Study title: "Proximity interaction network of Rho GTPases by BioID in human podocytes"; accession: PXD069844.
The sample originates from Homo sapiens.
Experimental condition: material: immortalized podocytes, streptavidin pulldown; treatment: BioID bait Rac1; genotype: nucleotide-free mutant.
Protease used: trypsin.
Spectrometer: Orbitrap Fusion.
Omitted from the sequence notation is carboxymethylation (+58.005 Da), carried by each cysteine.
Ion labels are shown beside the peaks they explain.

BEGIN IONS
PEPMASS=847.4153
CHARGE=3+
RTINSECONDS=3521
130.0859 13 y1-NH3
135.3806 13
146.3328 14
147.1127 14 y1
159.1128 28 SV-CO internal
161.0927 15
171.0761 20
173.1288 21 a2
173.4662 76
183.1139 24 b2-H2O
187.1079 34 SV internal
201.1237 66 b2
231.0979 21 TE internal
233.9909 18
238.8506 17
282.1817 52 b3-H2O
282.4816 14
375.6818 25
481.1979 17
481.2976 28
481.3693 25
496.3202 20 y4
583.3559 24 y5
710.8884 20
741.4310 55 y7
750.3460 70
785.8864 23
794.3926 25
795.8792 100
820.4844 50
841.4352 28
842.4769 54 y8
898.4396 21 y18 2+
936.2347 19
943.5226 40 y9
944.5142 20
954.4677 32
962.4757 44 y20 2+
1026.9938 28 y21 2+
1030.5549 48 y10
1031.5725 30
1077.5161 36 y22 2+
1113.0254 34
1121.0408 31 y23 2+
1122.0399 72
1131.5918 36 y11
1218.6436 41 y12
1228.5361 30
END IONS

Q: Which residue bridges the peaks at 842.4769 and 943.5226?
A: A difference of 101.0457 is observed; it matches threonine (T), residue mass 101.0477.

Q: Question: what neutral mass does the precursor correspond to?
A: Result 2539.224 Da; calc: (m/z − 1.00728) × 3.

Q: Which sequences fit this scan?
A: ISVSTEGANTSSSTSTSTTGTSHLVK 0.99